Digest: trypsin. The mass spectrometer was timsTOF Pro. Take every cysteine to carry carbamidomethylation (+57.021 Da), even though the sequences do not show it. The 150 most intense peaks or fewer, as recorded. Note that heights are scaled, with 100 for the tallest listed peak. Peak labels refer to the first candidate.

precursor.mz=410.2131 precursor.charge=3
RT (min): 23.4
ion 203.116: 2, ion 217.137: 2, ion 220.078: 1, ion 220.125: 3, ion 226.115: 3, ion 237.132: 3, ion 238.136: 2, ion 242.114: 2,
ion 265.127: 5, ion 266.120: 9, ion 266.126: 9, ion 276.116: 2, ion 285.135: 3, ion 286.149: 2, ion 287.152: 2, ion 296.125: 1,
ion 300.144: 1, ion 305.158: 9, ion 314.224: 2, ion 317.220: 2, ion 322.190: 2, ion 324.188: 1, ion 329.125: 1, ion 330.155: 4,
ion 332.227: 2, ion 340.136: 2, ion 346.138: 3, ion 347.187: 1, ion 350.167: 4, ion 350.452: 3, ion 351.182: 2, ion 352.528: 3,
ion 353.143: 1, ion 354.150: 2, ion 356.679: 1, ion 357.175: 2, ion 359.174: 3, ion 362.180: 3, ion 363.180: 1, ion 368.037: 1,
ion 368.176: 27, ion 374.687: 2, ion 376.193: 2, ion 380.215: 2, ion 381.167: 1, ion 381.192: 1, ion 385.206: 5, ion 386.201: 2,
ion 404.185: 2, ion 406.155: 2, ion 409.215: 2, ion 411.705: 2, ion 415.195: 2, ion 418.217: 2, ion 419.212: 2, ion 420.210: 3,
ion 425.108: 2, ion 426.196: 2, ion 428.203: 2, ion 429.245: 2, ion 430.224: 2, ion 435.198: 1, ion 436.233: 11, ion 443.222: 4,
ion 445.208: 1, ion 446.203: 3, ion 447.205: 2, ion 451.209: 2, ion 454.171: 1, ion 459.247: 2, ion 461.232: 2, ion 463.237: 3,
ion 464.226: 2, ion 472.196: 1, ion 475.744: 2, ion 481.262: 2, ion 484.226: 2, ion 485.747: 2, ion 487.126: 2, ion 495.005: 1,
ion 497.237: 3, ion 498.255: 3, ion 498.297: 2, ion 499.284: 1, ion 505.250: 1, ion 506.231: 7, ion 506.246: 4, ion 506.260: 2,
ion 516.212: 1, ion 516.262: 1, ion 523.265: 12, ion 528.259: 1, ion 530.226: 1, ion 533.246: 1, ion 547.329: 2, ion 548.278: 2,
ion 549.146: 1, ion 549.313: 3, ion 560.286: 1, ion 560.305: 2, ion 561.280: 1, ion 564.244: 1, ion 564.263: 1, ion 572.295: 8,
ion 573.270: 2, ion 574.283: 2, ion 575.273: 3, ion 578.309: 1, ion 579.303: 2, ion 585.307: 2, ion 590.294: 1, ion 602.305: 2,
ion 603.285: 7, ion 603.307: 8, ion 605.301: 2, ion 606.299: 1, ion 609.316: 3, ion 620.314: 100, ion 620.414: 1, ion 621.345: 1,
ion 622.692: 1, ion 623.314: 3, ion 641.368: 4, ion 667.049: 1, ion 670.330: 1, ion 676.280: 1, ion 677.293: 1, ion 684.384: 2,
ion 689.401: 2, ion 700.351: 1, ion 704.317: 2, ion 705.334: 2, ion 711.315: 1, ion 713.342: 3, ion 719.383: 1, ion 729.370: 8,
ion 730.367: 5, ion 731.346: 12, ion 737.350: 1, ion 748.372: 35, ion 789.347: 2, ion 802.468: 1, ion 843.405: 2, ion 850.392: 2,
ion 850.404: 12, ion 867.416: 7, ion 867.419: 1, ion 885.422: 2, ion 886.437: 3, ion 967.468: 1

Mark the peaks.
y6 at 620.314, y7 at 748.372, internal MVH at 368.176, y7-NH3 at 731.346, y5 at 523.265, y4 at 436.233, internal HQ at 266.126, b5(2+) at 305.158, y6-NH3 at 603.285, y5-NH3 at 506.231, y8-H2O at 867.416, y8(2+) at 443.222, b5 at 609.316, internal VH at 237.132, y3-NH3 at 362.180, internal PSGGF at 446.203, y2 at 322.190, y4-H2O at 418.217, y7(2+) at 374.687, y8 at 885.422, internal PSGGF 13C at 447.205, internal PSG at 242.114, a2 at 217.137, y6-H2O at 602.305, b4 at 481.262, y3-NH3 13C at 363.180, y9-NH3 at 967.468, y5-H2O at 505.250

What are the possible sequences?
IMVHQPSGGFR [high]

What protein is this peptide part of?
ATP-dependent Clp protease proteolytic subunit (clpP, B8GX16), residues 128 to 138.

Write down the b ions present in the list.
b4 and b5.